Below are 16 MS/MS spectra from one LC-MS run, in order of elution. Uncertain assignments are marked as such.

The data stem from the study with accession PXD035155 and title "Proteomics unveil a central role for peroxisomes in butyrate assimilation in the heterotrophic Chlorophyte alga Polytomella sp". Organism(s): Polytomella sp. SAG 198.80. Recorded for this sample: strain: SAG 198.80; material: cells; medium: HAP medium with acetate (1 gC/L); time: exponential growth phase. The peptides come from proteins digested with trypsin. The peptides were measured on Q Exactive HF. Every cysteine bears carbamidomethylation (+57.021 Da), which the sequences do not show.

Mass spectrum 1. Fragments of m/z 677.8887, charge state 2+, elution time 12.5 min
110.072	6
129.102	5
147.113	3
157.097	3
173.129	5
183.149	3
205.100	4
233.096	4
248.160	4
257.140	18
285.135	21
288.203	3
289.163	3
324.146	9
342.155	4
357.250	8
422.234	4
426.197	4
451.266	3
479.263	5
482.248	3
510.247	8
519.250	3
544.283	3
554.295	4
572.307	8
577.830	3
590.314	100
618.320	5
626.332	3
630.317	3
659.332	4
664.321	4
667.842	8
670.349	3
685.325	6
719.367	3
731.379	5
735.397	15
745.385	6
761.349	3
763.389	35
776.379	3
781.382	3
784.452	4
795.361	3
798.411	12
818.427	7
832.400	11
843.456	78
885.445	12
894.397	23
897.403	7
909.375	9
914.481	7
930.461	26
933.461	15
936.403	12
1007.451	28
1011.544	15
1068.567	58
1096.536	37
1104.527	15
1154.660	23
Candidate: KAKENAENLPLK
Posterior probability: 30%
Peak assignments: y1-H2O at 129.102, y1 at 147.113, y3 at 357.250, b5-NH3 at 554.295, y7 at 784.452, b8 at 885.445

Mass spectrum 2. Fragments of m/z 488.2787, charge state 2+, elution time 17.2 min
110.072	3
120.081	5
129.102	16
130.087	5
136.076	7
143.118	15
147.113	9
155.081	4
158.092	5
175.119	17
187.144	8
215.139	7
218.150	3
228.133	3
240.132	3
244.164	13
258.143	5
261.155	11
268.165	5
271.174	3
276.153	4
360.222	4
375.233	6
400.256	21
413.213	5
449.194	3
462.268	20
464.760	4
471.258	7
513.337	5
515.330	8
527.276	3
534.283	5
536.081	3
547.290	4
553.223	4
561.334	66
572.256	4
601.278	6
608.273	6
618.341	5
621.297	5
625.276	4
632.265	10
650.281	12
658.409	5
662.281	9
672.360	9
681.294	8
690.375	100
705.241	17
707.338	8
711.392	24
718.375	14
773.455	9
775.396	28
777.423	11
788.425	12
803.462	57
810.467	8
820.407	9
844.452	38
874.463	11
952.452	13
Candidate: ATLEVSSIR
Posterior probability: 99%
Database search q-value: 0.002
Order not fixed by the main ion series: A1-T2, S7-I8
Peak assignments: b2-H2O at 155.081, y1-NH3 at 158.092, y1 at 175.119, b3-H2O at 268.165, y2-NH3 at 271.174, y3 at 375.233, y4 at 462.268, y5 at 561.334, y6-H2O at 672.360, y6 at 690.375, y7 at 803.462

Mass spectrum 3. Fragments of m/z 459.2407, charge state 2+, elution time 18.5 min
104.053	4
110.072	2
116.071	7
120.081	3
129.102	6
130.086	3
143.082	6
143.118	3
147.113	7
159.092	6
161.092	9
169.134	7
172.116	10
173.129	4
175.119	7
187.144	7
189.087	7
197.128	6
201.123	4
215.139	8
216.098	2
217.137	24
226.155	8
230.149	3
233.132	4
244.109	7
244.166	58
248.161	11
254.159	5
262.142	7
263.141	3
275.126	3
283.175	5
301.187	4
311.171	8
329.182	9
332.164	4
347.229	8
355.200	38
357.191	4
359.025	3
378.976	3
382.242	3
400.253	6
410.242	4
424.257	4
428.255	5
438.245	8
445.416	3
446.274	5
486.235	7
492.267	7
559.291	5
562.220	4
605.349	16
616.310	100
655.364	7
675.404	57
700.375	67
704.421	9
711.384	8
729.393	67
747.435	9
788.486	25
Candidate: no peptide assigned

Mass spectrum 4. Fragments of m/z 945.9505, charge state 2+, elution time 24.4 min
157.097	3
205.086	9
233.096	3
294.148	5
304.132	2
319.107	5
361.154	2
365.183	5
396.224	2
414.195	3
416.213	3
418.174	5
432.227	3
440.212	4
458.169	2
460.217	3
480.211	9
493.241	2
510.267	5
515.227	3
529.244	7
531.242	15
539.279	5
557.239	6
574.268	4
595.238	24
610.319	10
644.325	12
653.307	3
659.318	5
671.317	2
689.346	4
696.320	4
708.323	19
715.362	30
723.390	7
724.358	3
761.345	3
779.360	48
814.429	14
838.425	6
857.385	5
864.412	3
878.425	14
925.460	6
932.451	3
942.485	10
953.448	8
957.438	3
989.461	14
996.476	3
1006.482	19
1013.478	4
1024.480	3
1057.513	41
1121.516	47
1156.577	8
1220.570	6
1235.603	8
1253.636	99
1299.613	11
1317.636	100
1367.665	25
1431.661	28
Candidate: no peptide assigned

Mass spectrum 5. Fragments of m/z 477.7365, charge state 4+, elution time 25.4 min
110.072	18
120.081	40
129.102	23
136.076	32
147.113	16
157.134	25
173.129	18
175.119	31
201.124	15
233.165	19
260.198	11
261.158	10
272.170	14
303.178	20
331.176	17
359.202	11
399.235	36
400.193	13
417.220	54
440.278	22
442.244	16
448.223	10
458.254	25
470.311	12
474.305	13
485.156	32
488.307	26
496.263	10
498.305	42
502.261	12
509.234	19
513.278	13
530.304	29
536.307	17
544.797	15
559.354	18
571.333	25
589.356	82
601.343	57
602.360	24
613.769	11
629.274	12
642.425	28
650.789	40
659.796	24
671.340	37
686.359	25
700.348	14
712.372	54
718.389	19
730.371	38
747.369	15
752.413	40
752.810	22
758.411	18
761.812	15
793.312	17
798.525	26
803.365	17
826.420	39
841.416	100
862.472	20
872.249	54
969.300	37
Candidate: no reliable match

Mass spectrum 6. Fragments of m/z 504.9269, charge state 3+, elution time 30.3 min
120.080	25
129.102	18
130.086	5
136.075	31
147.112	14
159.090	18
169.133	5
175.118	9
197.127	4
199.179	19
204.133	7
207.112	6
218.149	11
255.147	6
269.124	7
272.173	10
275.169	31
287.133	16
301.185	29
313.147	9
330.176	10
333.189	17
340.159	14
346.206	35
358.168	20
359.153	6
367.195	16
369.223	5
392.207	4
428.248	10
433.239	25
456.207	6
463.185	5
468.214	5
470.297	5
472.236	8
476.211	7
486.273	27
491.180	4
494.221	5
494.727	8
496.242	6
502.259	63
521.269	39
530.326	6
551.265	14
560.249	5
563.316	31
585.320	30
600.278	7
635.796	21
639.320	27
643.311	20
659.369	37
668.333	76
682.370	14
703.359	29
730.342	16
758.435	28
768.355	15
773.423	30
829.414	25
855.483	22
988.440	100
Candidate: LLKDDPYFSTWK
Posterior probability: 95%
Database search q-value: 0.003
Order not fixed by the main ion series: L1-D4, S9-T10
Peak assignments: immonium F at 120.080, y1-H2O at 129.102, y1-NH3 at 130.086, immonium Y at 136.075, y1 at 147.112, immonium W at 159.090, b3-H2O++ at 169.133, a2 at 199.179, y2 at 333.189, internal-KDD at 359.153, y7-NH3++ at 456.207, b4 at 470.297, internal-LKDD at 472.236, y4 at 521.269, b5 at 585.320, y5 at 668.333, b6 at 682.370

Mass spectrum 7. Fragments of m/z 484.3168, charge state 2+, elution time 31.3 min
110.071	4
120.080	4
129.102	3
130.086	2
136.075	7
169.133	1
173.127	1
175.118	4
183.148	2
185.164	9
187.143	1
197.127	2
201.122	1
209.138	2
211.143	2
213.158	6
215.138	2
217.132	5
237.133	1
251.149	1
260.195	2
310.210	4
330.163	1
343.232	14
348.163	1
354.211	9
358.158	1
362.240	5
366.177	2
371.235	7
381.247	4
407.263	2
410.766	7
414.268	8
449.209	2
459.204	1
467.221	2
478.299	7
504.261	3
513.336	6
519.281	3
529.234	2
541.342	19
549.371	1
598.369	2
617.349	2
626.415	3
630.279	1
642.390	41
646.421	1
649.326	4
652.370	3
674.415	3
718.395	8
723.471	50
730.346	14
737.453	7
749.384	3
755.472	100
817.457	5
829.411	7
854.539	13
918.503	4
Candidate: IVLTGLPVR
Posterior probability: 95%
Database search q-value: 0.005
Order not fixed by the main ion series: G5-L6, P7-V8
Peak assignments: internal-PV-CO at 169.133, y1 at 175.118, internal-LP-CO at 183.148, a2 at 185.164, internal-LT-CO at 187.143, internal-PV at 197.127, internal-LP at 211.143, b2 at 213.158, internal-LT at 215.138, internal-LPV at 310.210, y3-NH3 at 354.211, y3 at 371.235, y5 at 541.342, y6 at 642.390, y7 at 755.472, y8 at 854.539

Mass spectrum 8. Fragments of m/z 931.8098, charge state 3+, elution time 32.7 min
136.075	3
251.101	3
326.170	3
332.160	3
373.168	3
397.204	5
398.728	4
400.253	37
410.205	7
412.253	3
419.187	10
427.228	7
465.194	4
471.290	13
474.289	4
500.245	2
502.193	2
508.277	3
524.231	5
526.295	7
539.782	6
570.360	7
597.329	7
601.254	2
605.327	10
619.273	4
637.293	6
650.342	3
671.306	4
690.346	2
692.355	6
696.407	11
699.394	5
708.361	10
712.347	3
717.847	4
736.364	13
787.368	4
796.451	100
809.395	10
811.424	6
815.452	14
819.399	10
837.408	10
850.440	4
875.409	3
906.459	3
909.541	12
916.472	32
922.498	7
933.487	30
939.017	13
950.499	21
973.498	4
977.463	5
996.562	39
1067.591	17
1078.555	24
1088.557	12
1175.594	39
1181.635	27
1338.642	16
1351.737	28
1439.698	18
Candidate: unassigned

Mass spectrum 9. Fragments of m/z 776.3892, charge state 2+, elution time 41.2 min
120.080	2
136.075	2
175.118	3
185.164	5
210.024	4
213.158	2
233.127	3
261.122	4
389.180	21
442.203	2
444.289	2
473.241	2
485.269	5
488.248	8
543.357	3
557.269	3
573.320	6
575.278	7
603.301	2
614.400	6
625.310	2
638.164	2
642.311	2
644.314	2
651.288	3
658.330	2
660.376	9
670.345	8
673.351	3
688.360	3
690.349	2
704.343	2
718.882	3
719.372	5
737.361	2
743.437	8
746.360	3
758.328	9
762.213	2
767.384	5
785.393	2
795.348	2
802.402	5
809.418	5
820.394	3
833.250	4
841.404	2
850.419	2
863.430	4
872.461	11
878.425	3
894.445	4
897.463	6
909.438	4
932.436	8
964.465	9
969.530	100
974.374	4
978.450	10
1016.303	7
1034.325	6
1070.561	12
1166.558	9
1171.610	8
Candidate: no confident match

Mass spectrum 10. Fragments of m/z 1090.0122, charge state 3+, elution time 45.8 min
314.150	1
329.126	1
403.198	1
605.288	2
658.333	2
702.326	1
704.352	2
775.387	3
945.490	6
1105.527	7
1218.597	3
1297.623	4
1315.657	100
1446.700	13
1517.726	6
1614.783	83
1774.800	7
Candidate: no confident match

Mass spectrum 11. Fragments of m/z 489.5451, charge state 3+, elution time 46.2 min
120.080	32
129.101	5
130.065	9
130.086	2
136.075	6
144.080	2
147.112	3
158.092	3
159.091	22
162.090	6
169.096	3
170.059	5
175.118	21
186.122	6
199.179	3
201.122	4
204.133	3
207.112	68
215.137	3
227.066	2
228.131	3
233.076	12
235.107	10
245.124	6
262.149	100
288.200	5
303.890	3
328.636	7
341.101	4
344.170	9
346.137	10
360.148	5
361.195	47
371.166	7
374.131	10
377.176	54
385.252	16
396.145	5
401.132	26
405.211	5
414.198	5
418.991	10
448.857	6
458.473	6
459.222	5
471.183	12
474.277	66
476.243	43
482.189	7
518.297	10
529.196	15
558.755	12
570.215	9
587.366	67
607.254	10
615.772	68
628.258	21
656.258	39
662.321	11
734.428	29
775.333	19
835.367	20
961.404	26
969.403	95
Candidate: no peptide assigned

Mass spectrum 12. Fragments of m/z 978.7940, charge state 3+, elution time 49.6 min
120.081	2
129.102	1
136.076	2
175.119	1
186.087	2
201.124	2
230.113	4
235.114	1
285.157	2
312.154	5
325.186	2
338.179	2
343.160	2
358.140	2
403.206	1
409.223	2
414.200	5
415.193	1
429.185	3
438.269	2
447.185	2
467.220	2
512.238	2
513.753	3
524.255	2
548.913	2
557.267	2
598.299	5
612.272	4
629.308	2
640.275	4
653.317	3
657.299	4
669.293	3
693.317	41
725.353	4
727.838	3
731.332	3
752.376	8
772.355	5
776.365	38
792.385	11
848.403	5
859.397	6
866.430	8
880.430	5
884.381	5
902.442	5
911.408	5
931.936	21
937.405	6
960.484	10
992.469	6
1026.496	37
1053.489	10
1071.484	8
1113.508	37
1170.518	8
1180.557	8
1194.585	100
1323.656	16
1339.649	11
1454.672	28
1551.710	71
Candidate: no confident match

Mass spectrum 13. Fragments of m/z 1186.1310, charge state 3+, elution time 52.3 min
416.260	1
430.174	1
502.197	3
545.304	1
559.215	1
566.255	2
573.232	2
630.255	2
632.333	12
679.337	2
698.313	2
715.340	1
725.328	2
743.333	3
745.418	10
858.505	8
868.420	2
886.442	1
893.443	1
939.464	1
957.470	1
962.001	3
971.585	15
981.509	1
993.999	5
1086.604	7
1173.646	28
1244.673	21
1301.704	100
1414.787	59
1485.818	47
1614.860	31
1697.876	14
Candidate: none found

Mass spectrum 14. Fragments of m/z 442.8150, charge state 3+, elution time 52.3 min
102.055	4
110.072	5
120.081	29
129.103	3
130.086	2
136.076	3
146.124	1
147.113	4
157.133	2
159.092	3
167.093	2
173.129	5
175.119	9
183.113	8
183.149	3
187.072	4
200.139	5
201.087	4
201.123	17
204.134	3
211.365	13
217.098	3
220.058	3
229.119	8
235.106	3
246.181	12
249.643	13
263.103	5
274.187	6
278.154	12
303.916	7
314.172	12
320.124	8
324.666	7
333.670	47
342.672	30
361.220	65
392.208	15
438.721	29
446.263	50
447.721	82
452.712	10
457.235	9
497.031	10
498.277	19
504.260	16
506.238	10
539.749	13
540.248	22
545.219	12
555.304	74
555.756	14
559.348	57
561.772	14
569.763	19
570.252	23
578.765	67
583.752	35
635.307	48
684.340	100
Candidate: no peptide assigned

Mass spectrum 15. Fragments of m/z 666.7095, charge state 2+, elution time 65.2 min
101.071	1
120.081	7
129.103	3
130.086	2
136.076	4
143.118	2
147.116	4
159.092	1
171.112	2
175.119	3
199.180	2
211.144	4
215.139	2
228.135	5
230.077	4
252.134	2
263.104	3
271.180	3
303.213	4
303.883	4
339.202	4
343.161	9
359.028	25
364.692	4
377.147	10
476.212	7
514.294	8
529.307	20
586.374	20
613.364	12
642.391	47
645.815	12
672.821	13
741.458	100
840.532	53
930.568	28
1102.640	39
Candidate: unassigned

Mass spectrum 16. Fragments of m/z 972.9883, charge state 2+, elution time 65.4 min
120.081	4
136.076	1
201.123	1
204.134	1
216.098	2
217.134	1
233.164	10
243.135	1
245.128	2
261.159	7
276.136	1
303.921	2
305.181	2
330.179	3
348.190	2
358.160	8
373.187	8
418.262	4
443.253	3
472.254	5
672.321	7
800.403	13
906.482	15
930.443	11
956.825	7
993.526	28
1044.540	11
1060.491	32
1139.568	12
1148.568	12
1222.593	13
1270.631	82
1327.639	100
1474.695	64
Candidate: IEDIFGPIMEPFYAFR
Posterior probability: 90%
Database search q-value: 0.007
Order not fixed by the main ion series: I1-E2, P7-I8, M9-E10, P11-R16
Peak assignments: immonium F at 120.081, immonium Y at 136.076, internal-PF-CO at 217.134, internal-IF-CO at 233.164, b2 at 243.135, internal-PF at 245.128, internal-IF at 261.159, b3 at 358.160, y6 at 800.403, y8 at 1060.491, y10 at 1270.631, y11 at 1327.639, y12 at 1474.695